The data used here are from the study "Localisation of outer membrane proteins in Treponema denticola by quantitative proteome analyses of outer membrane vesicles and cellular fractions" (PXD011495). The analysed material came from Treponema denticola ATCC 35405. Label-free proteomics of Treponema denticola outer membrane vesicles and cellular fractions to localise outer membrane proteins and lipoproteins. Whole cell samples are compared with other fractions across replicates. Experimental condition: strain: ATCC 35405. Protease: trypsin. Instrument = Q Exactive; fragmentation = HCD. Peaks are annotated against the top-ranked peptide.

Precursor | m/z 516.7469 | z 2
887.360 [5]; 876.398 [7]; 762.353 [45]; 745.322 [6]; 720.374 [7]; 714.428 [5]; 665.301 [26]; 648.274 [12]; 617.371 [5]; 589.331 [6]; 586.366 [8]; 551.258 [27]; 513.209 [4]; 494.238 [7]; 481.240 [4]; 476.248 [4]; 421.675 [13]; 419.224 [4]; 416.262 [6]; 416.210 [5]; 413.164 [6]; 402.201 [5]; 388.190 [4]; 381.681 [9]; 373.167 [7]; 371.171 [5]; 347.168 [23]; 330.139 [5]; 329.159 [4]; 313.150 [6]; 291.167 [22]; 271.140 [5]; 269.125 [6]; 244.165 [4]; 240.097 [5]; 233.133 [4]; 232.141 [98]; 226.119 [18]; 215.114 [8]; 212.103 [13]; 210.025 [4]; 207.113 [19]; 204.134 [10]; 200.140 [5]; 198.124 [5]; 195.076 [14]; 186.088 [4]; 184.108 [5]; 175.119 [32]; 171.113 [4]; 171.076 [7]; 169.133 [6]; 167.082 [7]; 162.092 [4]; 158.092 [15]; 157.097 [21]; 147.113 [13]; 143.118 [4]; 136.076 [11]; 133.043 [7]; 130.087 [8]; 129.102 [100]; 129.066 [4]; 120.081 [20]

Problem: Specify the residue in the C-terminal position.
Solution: Arginine, R.

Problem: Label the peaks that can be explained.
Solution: imm F 120.081 | a2 129.102 | b2 157.097 | y1-NH3 158.092 | y1 175.119 | internal NP-CO 184.108 | internal NP 212.103 | y2-NH3 215.114 | y2 232.141 | internal PNG 269.125 | b3 271.140 | y3-H2O 329.159 | y3-NH3 330.139 | y3 347.168 | y7-NH3++ 373.167 | y7++ 381.681 | y4 494.238 | y5 551.258 | y6-NH3 648.274 | y6 665.301 | y7-NH3 745.322 | y7 762.353 | y8 876.398

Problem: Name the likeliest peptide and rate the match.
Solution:
1. GVNPNGFDGR 99%